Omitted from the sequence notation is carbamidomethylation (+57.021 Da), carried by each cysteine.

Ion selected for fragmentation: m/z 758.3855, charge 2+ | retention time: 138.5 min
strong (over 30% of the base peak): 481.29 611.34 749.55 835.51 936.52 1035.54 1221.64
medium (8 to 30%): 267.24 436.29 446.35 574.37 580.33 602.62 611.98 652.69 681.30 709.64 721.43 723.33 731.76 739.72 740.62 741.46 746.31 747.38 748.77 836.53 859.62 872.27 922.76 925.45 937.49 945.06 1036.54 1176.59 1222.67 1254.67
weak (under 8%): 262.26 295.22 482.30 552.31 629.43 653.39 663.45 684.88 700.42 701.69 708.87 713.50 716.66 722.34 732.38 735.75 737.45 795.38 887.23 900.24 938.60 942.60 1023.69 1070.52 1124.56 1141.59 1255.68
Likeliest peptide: none found
Neutral mass: 1514.756 Da

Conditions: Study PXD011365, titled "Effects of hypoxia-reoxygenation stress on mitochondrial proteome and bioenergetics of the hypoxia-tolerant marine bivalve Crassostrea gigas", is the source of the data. The material is from Magallana gigas. Recorded for this sample: material: gill mitochondria; extract: phosphoprotein-enriched mitochondrial proteins. Cleaved with trypsin. These are CID spectra. Low-resolution MS/MS; allow 0.5 m/z on fragment masses.